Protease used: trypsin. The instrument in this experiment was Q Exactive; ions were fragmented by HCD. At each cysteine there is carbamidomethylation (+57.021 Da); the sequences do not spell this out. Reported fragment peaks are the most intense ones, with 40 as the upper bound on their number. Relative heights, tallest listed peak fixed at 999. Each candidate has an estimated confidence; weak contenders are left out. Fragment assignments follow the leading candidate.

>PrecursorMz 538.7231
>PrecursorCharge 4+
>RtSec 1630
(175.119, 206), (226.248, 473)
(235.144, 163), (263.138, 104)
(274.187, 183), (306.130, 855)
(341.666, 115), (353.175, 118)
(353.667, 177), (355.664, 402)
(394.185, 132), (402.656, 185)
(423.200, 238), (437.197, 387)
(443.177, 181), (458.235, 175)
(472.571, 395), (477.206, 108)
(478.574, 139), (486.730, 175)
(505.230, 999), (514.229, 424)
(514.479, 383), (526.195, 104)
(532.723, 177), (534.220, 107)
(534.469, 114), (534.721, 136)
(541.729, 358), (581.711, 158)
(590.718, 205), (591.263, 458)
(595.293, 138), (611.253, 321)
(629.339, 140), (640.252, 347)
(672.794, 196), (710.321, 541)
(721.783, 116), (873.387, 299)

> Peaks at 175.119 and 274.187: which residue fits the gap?
Subtraction gives 99.068, which matches the residue mass of valine (V) (99.068).

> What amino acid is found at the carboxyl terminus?
Residue: arginine (R).

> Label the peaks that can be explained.
y(1) at 175.119, internal VY-CO at 235.144, internal VY at 263.138, y(2) at 274.187, b(5) 2+ at 306.130, b(6) 2+ at 355.664, y(6)-NH3 2+ at 402.656, b(7) 2+ at 437.197, y(4)-H3PO4 at 458.235, y(8)-H3PO4 2+ at 477.206, b(8) 2+ at 486.730, parent-H3PO4 4+ at 514.229, parent-H3PO4 4+ M+1 at 514.479, y(8) 2+ at 526.195, parent-H2O 4+ at 534.220, parent-NH3 4+ at 534.469, parent-NH3 4+ M+1 at 534.721, y(9)-H3PO4 2+ at 541.729, y(9)-H2O 2+ at 581.711, y(9) 2+ at 590.718, y(10)-H3PO4 2+ at 591.263, y(5)-H3PO4 at 595.293, b(5) at 611.253, y(10) 2+ at 640.252, y(11)-H3PO4 2+ at 672.794, b(6) at 710.321, y(11) 2+ at 721.783, b(7) at 873.387

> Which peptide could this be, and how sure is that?
SHRDDVYVEDDQHDS(ph)VR
Confidence in the match: high

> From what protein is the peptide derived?
Protein kinase domain-containing protein (AN1_LOCUS6378, A0A654EQ67), residues 580 to 596; number of other genes with the same peptide: 3.

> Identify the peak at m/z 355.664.
The identity of the m/z 355.664 peak is b(6) 2+: the first 6 residues (SHRDDV), charge 2+.

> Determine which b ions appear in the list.
b5, b6, b7 and b8.

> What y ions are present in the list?
y1, y2, y8, y9, y10 and y11.